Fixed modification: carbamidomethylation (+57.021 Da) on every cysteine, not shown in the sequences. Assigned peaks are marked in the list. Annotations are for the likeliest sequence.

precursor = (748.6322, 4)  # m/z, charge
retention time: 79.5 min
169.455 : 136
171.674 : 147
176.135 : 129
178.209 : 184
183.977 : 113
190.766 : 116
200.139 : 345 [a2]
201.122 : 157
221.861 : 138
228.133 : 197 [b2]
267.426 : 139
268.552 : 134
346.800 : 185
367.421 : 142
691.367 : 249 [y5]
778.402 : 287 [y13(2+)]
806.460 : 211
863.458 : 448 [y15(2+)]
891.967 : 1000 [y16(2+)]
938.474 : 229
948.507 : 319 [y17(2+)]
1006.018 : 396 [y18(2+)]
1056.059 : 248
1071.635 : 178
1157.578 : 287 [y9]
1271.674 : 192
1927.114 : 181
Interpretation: NLTDYGAFVDLGGIDGLLHITDMAWKR
Certainty: 0.90
PTMs: none; Chemical formula: C135H207N35O40S; Calculated mass: 2990.4960 Da; Precursor mass error: +1.2 ppm; Cleavages seen: 8 of 26; Precursor neutral mass: 2990.500 Da

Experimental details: The protein sample was treated with trypsin for digestion. The measurements used Orbitrap Fusion Lumos as the mass spectrometer and HCD for fragmentation.